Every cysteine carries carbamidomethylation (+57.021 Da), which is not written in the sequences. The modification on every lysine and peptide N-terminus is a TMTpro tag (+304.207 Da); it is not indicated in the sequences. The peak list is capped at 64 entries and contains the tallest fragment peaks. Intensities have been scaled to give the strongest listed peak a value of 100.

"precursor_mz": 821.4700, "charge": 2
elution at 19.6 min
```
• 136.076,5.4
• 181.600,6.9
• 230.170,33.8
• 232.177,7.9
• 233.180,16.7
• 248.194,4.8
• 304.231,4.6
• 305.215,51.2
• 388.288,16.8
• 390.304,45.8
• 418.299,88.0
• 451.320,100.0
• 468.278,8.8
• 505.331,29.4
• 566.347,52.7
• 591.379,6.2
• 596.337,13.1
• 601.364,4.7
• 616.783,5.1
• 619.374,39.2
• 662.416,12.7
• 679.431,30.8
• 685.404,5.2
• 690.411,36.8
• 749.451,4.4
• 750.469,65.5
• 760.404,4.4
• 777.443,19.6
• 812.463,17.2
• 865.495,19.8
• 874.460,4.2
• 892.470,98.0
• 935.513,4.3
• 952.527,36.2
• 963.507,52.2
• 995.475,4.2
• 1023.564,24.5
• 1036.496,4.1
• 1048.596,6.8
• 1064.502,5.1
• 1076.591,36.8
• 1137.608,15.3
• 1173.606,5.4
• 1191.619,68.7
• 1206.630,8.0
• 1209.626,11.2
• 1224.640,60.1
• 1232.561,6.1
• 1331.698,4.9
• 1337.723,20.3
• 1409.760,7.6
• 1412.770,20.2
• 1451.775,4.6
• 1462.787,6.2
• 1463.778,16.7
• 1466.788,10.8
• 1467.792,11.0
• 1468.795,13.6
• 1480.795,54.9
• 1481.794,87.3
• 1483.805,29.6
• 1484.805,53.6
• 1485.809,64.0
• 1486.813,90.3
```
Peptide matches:
- ISNASDALDK	confident
Chemical formula: C58[13C]14H122N14[15N]4O24; Error: +1.5 ppm; Explained intensity: 61%; Bond coverage: 9 of 9; Precursor neutral mass: 1640.925 Da; Peptide ends: one end was not made by the enzyme
Peak labels:
451.320 y1
892.470 b6
418.299 b1
1191.619 b9
750.469 y4
1224.640 y9
566.347 y2
963.507 b7
305.215 intact tag
390.304 a1
619.374 b3
690.411 b4
1076.591 b8
952.527 y6
679.431 y3
505.331 b2
1023.564 y7
865.495 y5
777.443 b5
812.463 parent-H2O²⁺
1137.608 y8
662.416 a4
1206.630 y9-H2O
1048.596 a8
591.379 a3
1173.606 b9-H2O
601.364 b3-H2O
749.451 a5
935.513 a7
874.460 b6-H2O

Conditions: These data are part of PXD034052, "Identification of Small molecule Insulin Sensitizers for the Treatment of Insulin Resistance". The analysed material came from Mus musculus. The study develops a luminescence-based high-throughput assay for GLUT4 translocation and identifies a small-molecule insulin sensitizer that acts through Unc119 proteins, independently of PPAR. Proteomics samples were TMTpro 16-plex labelled, pooled and fractionated, so each run holds a mix of conditions. Sample details: multiplex: pooled TMTpro-16plex channels of mixed experimental conditions. The digest was prepared with trypsin. The instrument was Orbitrap Eclipse, and the fragmentation method was HCD.